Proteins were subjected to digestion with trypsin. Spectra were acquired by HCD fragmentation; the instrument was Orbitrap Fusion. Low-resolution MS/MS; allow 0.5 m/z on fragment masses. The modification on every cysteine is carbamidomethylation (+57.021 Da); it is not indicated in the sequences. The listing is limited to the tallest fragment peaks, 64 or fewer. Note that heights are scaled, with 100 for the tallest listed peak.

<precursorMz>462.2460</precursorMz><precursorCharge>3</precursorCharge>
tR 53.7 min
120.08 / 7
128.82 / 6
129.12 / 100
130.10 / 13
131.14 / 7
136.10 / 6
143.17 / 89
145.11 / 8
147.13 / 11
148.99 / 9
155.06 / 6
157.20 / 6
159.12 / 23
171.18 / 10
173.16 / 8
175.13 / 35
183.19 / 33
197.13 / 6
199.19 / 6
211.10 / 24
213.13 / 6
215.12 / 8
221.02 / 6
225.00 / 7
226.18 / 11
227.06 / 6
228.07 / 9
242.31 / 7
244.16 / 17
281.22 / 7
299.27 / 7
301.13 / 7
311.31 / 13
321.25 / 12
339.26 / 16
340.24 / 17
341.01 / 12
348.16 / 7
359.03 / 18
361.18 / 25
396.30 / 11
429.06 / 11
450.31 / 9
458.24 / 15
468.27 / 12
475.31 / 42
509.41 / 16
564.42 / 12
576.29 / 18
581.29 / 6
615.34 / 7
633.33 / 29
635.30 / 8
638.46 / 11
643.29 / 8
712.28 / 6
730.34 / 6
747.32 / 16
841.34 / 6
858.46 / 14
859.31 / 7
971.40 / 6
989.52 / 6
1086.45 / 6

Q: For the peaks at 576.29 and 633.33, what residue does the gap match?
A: The match is glycine (G): gap 57.04, residue mass 57.02.

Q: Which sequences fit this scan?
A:
- GLKPLENGTNWR [99%]

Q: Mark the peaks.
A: 143.17 = a2, 475.31 = y3, 175.13 = y1, 633.33 = y5, 361.18 = y2, 159.12 = imm W, 576.29 = y4, 509.41 = b5, 747.32 = y6, 458.24 = y3-NH3, 396.30 = b4, 638.46 = b6, 171.18 = b2, 615.34 = y5-H2O, 299.27 = b3, 281.22 = b3-H2O, 157.20 = y1-H2O, 989.52 = y8, 730.34 = y6-NH3, 1086.45 = y9